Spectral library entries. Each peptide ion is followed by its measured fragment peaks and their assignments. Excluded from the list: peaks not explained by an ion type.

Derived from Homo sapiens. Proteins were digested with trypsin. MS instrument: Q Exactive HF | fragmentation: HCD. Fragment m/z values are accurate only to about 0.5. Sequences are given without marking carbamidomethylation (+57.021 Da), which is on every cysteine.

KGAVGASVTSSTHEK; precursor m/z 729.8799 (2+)
129.15 (rel. int. 1000) "y1-H2O"
276.24 (rel. int. 462) "y2"
413.18 (rel. int. 534) "y3 or b5"
484.23 (rel. int. 502) "b6"
514.45 (rel. int. 580) "y4"
1046.59 (rel. int. 465) "y10"
1103.75 (rel. int. 762) "y11"
1104.71 (rel. int. 397) "y11 isotope"
1202.62 (rel. int. 431) "y12"
Conf.: 99%